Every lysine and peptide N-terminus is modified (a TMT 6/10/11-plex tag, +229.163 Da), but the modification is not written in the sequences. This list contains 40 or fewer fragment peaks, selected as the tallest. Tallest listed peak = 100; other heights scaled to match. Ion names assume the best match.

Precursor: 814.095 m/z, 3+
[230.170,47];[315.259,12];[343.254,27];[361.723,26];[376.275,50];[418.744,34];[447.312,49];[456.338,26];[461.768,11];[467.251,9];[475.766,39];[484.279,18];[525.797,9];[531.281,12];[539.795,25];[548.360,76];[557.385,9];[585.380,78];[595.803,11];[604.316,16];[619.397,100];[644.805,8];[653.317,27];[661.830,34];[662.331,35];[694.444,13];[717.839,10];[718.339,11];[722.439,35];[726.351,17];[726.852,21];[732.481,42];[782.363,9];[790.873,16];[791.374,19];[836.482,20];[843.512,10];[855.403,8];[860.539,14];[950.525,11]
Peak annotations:
- tag ion, 230.170
- a1, 315.259
- b1, 343.254
- b4 2+, 361.723
- y1, 376.275
- b5 2+, 418.744
- y2, 447.312
- b2, 456.338
- b6-NH3 2+, 467.251
- b6 2+, 475.766
- b7-NH3 2+, 531.281
- b7 2+, 539.795
- y3, 548.360
- a3, 557.385
- b3, 585.380
- b8-NH3 2+, 595.803
- b8 2+, 604.316
- y4, 619.397
- b9-NH3 2+, 653.317
- b9 2+, 661.830
- b9 2+ isotope, 662.331
- a4, 694.444
- b10-NH3 2+, 717.839
- b10-NH3 2+ isotope, 718.339
- b4, 722.439
- b10 2+, 726.351
- b10 2+ isotope, 726.852
- y5, 732.481
- b11-NH3 2+, 782.363
- b11 2+, 790.873
- b11 2+ isotope, 791.374
- b5, 836.482
- y6-NH3, 843.512
- y6, 860.539
- b6, 950.525
Possible identities:
* IIEHNNQEDEEQLATAK (confident, 99%)
Explained intensity: 95%
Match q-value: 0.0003

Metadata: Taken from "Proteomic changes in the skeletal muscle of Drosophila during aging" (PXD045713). Species of origin: Drosophila melanogaster. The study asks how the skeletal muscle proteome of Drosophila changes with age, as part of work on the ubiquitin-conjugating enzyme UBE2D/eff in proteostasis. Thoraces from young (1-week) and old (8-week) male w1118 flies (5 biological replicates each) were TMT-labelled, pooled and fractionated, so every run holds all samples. Sample conditions: run type: fraction series; strain: w1118; material: thorax (skeletal muscle), male; mixed conditions: age 1 week and 8 weeks; fraction: 4. Enzymatic digestion was performed using trypsin. Acquisition details: instrument Orbitrap Fusion, fragmentation HCD.